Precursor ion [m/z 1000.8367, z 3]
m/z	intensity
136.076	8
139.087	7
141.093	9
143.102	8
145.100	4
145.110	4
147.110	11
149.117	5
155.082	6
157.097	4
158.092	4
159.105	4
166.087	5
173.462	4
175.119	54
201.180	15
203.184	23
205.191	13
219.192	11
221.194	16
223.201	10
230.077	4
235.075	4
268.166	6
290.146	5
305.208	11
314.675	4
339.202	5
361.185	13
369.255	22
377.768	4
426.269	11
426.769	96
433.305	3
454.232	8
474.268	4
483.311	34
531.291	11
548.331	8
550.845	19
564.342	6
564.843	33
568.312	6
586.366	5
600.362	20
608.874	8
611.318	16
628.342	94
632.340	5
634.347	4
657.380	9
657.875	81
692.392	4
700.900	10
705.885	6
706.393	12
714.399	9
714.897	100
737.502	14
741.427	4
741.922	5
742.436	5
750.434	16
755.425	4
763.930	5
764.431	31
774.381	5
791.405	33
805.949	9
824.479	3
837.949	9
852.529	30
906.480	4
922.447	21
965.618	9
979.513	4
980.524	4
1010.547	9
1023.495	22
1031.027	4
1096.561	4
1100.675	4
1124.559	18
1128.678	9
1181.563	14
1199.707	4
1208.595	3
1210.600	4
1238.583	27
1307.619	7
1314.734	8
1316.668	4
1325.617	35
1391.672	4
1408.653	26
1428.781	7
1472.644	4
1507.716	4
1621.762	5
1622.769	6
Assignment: (itraq8)-K(itraq8)DLYAN(deam)NVM(ox)SGGTTMYPGIADR isolated at M+1
Est. probability: 0.85
Molecular formula: C115[13C]14H207N33[15N]2O42S2
Theoretical neutral mass: 2998.4990 Da
Intensity explained: 73%
Backbone bonds with an ion: 21 of 21
Measured neutral mass: 2999.488 Da (M+1 peak)
Residues whose order the peaks leave open: none
Annotation: 714.897 (b7^2), 426.769 (b2^2), 628.342 (y6), 657.875 (b6^2), 175.119 (y1), 1325.617 (y13), 483.311 (b3^2), 791.405 (y7), 564.843 (b4^2), 764.431 (b8^2), 852.529 (b2), 1238.583 (y12), 1408.653 (y14-64), 369.255 (b1^2), 1023.495 (y9), 922.447 (y8), 600.362 (b5^2), 1124.559 (y10), 611.318 (y6-17), 1181.563 (y11), 737.502 (b1), 361.185 (y3), 706.393 (b7-17^2), 531.291 (y5), 1128.678 (b4), 965.618 (b3), 837.949 (b9^2), 1314.734 (b6), 136.076 (Imm-Y), 1428.781 (b7), 1307.619 (y13-18), 155.082 (int. PG), 705.885 (b7-18^2), 1622.769 (y16-64+i), 268.166 (int. PGI), 1621.762 (y16-64), 339.202 (int. PGIA), 290.146 (y2), 774.381 (y7-17), 1472.644 (y14), 235.075 (int. M(ox)S), 1199.707 (b5), 230.077 (int. N(deam)N), 158.092 (y1-17), 755.425 (b8-18^2), 1096.561 (b15-17^2), 1507.716 (y15-64), 1031.027 (b14-17^2), 474.268 (y4), 314.675 (y6^2)

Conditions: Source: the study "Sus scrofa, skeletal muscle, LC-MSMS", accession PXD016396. Sample from Sus scrofa domesticus. Sample details: run type: fraction series; strain: Duroc x Landrace x Large White crossbred; material: longissimus dorsi skeletal muscle; multiplexed diets: control (1.31% lysine), lysine deficiency (0.83% lysine), lysine rescue, pooled reference; fraction: 14. Proteolysis was carried out with trypsin. Spectra were acquired by HCD fragmentation; the instrument was Orbitrap Fusion.